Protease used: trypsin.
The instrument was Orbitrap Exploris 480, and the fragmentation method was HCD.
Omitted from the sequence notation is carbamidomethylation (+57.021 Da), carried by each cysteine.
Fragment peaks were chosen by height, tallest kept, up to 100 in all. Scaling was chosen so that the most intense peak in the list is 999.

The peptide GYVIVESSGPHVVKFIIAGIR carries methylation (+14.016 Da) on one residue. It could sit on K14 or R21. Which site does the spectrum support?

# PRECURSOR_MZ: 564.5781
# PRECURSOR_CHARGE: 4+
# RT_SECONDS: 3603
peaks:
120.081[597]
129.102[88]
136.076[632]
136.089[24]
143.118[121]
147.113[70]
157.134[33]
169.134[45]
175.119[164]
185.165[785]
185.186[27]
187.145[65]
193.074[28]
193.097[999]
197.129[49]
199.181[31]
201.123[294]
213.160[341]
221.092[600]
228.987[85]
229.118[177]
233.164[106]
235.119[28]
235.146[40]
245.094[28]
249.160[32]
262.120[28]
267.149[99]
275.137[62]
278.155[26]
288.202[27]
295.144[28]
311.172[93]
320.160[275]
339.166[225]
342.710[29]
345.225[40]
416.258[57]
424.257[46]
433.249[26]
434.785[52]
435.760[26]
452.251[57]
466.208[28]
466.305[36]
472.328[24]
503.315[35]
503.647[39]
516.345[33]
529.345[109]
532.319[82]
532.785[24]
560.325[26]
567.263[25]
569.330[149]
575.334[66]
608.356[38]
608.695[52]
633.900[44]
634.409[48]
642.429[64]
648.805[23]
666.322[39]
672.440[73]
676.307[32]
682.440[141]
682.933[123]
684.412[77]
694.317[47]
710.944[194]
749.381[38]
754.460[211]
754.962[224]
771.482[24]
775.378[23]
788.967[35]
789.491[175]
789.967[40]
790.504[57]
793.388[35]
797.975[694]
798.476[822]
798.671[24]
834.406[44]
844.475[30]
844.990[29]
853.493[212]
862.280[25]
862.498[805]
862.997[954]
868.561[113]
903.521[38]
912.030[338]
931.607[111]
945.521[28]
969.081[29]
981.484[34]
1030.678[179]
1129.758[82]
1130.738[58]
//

Result: site K14, GYVIVESSGPHVVK(+14.02)FIIAGIR. K14 accounts for y1 at 175.119, y5 at 529.345 and y7 at 789.491, which R21 cannot do.

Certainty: probable, 90%
Peak assignments: y1 = 175.119; y2 = 288.202; y3 = 345.225; y4 = 416.258; y5 = 529.345; y6 = 642.429; y7 = 789.491; y8 = 931.607; y8²⁺ = 466.305; y9 = 1030.678; y11²⁺ = 633.900; y13²⁺ = 710.944; y14²⁺ = 754.460; y15²⁺ = 797.975; y16²⁺ = 862.498; y16³⁺ = 575.334; y17²⁺ = 912.030; y17³⁺ = 608.356; b2 = 221.092; b3 = 320.160; b4 = 433.249; y2-NH3²⁺ = 136.089; y15-H2O²⁺ = 788.967; y16-H2O²⁺ = 853.493; y17-NH3²⁺ = 903.521; a2 = 193.097; p-NH3⁴⁺ = 560.325; internal VI-CO = 185.165; internal VE-CO = 201.123; internal VI = 213.160; internal VE = 229.118; internal PH = 235.119; imm F = 120.081; imm Y = 136.076; y17³⁺ isotope = 608.695; y14²⁺ isotope = 754.962; y15²⁺ isotope = 798.476; y16²⁺ isotope = 862.997